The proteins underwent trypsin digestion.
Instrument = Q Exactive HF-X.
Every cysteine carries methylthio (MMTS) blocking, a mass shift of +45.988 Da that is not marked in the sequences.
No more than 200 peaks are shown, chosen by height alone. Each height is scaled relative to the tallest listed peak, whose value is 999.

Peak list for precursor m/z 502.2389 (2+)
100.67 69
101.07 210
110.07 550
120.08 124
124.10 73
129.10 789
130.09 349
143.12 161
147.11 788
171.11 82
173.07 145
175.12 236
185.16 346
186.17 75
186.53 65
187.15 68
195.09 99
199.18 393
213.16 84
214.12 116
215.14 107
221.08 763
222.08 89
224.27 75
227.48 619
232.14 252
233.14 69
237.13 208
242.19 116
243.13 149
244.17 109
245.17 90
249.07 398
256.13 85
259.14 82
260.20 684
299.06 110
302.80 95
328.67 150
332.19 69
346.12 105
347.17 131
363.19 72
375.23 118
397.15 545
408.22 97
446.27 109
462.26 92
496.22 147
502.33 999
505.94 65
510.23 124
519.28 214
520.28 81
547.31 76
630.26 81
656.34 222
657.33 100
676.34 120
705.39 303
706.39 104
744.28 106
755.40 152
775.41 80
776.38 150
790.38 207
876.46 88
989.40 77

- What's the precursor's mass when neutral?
  1002.463 Da, i.e. (m/z − 1.00728) × 2.

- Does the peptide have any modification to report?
  Nope.

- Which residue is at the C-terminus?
  Lysine, K.

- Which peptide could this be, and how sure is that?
  CVVHGSDLK
Confidence: very high, 99%

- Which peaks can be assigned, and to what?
  147.11: y1
260.20: y2
462.26: y4
519.28: y5
656.34: y6
328.67: y6 2+
755.40: y7
249.07: b2
744.28: b7
129.10: y1-H2O
130.09: y1-NH3
242.19: y2-H2O
221.08: a2
397.15: internal-HGSD
110.07: Imm-H
222.08: a2 13C
520.28: y5 13C

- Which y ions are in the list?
  y1, y2, y4, y5, y6 and y7.

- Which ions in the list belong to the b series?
  b2 and b7.

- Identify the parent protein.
  Sodium/potassium-transporting ATPase subunit alpha-1 (ATP1A1, P05023), residues 663 to 671 (shared; other genes: 1).

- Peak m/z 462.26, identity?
  The ion y4 gives the peak at m/z 462.26; it corresponds to the last 4 residues (SDLK), charge 1+.